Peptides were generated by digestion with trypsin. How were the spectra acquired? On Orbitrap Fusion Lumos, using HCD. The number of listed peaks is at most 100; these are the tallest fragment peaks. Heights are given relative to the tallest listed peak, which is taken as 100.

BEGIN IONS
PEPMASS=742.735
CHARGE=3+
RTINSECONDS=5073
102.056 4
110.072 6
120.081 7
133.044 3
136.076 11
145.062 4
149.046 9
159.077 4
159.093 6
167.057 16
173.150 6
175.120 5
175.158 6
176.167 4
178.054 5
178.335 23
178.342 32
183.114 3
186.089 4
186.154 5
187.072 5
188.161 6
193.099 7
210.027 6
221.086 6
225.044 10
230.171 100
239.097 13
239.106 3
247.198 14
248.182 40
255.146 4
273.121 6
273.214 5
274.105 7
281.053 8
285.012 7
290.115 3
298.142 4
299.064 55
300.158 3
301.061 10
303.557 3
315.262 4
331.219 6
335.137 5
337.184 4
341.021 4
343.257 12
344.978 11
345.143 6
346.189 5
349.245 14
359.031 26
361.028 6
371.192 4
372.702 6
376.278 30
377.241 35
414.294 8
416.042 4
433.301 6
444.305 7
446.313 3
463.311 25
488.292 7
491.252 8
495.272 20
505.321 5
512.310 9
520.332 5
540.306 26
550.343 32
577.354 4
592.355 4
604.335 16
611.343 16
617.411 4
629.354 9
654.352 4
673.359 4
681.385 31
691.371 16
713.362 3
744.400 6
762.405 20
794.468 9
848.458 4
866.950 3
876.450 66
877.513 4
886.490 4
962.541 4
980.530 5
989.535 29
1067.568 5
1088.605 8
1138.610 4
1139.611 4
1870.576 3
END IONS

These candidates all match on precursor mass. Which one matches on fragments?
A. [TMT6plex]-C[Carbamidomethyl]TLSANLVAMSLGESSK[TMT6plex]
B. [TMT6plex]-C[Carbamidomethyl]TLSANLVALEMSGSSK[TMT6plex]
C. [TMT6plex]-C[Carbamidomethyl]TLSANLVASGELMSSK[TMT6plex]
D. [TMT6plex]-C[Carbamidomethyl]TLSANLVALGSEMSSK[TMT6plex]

Final answer: C, [TMT6plex]-C[Carbamidomethyl]TLSANLVASGELMSSK[TMT6plex].

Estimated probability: 0.98
Ion assignments:
102.056: imm E
133.044: imm C(cam)
230.171: whole tag
273.121: internal SAN
274.105: internal SGE
300.158: internal GEL
345.143: internal ASGE
376.278: y1
463.311: y2
491.252: b2
550.343: y3
604.335: b3
673.359: b4-H2O
681.385: y4
691.371: b4
744.400: b5-H2O
762.405: b5
794.468: y5
848.458: a6
876.450: b6
980.530: y7
989.535: b7
1067.568: y8
1088.605: b8
1138.610: y9
1139.611: y9 isotope